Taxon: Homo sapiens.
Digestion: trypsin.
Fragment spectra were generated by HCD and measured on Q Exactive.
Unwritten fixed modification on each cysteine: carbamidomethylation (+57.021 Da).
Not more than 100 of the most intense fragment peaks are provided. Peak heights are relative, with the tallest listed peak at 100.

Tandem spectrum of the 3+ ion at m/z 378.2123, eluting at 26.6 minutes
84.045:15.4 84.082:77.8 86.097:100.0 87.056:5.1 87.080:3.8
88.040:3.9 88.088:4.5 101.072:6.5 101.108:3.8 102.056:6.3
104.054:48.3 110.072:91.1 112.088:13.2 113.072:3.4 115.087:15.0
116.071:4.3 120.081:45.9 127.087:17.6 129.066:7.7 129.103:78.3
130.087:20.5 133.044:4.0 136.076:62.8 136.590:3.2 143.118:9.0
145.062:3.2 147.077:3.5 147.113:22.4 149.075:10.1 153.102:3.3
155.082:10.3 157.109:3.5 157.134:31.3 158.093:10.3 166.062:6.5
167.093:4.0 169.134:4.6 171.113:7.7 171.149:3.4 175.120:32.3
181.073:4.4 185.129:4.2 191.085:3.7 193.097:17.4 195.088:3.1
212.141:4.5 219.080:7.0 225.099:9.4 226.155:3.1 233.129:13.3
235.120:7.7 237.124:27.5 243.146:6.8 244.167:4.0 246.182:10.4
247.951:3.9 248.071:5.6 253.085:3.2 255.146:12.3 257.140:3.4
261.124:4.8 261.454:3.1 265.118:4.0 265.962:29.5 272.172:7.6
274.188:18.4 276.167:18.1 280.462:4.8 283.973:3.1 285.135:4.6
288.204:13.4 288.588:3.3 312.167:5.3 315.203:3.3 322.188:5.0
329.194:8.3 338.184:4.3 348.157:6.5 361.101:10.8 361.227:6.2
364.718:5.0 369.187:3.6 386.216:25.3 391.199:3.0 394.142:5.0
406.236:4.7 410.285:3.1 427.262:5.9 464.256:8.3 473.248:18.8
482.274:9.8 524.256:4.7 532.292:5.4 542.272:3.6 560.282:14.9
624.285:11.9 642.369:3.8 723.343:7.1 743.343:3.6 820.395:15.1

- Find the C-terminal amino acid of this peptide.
  Arginine [R].

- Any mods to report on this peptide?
  No modification to report.

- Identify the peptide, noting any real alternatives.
  1) ALKPYSSGGPR	99%

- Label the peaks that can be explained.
  imm. L/I = 86.10, imm. K-NH3 = 84.08, imm. Y = 136.08, y1 = 175.12, a2 = 157.13, y4 = 386.22, y5 = 473.25, y8 = 820.40, y6 = 560.28, imm. R-NH3 = 112.09, y2-NH3 = 255.15, y1-NH3 = 158.09, y3 = 329.19, y2 = 272.17, y7 = 723.34, PYS internal = 348.16, y3-NH3 = 312.17, b2 = 185.13, imm. K = 101.11, b6-H2O = 642.37, y6-H2O = 542.27, y4-NH3 = 369.19, y1-H2O = 157.11, y2++ = 136.59

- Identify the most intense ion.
  The annotation at m/z 86.097 is imm. L/I, which stands for the immonium ion of leucine or isoleucine.

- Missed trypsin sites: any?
  It has none.